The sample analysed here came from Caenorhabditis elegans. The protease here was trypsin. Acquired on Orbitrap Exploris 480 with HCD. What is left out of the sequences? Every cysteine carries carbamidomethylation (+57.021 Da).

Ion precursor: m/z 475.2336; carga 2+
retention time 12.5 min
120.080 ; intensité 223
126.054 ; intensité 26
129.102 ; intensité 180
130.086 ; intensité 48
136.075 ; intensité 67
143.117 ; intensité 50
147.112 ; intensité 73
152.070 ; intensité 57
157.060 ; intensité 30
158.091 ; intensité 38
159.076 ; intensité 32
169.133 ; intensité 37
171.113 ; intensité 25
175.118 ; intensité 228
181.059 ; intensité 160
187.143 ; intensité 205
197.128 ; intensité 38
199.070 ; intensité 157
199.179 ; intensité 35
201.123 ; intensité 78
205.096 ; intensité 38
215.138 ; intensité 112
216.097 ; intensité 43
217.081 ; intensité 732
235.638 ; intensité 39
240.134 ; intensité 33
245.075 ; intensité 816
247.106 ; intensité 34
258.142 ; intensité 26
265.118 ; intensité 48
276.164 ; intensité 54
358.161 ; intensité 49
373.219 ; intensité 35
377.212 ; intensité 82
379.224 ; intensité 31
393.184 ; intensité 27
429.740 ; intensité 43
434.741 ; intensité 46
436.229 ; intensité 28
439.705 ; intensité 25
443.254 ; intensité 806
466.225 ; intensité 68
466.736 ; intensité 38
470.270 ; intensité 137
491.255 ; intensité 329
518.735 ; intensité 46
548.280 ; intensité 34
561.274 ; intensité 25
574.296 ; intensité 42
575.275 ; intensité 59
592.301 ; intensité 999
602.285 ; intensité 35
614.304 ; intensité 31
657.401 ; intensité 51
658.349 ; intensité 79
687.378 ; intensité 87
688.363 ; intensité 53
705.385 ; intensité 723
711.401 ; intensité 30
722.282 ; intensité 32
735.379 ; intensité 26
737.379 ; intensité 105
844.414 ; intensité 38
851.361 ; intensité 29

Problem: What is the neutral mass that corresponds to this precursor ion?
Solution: That works out to 948.453 Da: (m/z − 1.00728) × 2.

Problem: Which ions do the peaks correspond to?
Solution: 592.30 [y5], 245.08 [b2], 217.08 [a2], 705.39 [y6], 491.26 [y4], 175.12 [y1], 187.14 [LT-CO internal], 215.14 [LT internal], 687.38 [y6-H2O], 377.21 [y3], 466.23 [parent-H2O++], 575.28 [y5-NH3], 276.16 [y2], 688.36 [y6-NH3], 358.16 [b3], 216.10 [TN internal], 574.30 [y5-H2O], 158.09 [y1-NH3], 197.13 [LT-H2O internal]

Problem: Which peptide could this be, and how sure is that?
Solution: DELTNTTR (99%)